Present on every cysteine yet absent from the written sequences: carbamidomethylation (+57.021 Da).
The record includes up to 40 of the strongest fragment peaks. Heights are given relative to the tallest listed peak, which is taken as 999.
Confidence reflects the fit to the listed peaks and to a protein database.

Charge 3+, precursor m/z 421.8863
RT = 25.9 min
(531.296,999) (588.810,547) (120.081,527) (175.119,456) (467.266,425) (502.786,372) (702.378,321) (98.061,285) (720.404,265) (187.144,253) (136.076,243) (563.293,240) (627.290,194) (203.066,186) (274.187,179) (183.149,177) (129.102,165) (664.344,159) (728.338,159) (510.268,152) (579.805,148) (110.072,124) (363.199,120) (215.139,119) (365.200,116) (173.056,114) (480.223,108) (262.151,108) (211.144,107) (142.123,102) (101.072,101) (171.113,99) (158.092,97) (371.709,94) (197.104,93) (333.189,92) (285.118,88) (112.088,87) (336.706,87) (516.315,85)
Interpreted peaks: 175.119 -> y1, 363.199 -> y3, 510.268 -> y4, 720.404 -> y6, 467.266 -> y8^2, 502.786 -> y9^2, 531.296 -> y10^2, 588.810 -> y11^2, 203.066 -> b2, 158.092 -> y1-NH3, 579.805 -> y11-H2O^2, 173.056 -> internal-N[Deamidated]G, 183.149 -> internal-PI-CO, 211.144 -> internal-PI, 112.088 -> Imm-R-NH3, 120.081 -> Imm-F
Candidate sequences:
  SN[Deamidated]GAGRPIFSTR | 99%
Modifications: deamidation on N2; Chemical formula: C53H86N18O18; Calculated monoisotopic mass: 1262.6367 Da; Error: +0.3 ppm; Cleavages seen: 8 of 11; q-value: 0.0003; From protein: oxoglutarate dehydrogenase (succinyl-transferring) (sucA, Q1CZK3); Position in protein: 42-53; Organism: Myxococcus xanthus; Order taken from the database: G5-R6, P7-I8, S10-T11

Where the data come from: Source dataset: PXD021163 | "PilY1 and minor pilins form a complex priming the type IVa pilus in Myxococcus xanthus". Material from Myxococcus xanthus DK 1622 was analysed. The sample: strain: DK1622 derivative. enzyme=trypsin. What were the spectra measured on? Q Exactive.